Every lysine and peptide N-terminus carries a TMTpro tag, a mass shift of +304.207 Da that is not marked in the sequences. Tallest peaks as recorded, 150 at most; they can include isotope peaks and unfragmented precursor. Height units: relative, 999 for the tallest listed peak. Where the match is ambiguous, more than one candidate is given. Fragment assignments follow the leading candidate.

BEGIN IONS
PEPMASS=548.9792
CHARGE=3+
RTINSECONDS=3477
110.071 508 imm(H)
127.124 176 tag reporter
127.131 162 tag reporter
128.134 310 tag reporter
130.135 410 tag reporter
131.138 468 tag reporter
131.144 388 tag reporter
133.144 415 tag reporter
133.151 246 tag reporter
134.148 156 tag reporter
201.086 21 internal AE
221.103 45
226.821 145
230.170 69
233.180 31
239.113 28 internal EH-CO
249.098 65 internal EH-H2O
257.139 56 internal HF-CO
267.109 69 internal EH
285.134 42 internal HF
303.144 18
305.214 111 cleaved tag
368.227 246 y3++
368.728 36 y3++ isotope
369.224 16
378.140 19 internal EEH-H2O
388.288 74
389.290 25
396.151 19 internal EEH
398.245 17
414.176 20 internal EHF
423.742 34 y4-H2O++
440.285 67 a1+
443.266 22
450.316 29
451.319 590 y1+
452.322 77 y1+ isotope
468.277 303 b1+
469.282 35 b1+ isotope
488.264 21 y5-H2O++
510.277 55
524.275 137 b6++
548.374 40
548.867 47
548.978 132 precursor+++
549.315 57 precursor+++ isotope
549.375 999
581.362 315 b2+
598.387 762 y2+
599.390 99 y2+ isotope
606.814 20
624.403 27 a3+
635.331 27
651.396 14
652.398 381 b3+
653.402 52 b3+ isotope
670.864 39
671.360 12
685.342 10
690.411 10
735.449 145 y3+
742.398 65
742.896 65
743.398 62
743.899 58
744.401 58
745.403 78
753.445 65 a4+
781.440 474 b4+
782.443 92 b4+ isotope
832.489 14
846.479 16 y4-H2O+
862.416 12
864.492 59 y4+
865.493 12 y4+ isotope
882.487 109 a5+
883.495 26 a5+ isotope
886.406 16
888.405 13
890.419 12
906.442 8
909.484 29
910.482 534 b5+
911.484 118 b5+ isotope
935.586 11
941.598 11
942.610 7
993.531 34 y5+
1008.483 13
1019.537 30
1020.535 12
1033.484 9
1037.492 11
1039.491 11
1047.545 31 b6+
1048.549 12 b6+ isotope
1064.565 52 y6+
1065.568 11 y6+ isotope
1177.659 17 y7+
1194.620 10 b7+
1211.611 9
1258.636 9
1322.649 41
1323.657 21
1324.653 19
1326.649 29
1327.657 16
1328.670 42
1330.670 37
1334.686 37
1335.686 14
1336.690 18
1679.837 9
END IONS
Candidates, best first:
* YLAEEHFK: almost certain
Calculated monoisotopic mass: 1643.9168 Da
Error: -0.6 ppm
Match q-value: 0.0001
From protein: Asparagine--tRNA ligase (asnS, Q6MP15)
Position in protein: 392-399
Protein's organism: Bdellovibrio bacteriovorus
Order not shown by the fragments: none

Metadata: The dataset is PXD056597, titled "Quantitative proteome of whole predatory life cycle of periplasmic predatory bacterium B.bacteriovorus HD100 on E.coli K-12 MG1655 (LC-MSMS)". The sample was sourced from Bdellovibrio bacteriovorus HD100. Recorded for this sample: strain: HD100 and K-12 MG1655; material: cell pellet; genotype: wild type; medium: Ca/HEPES buffer. The protease used was trypsin. The data come from Orbitrap Fusion Lumos.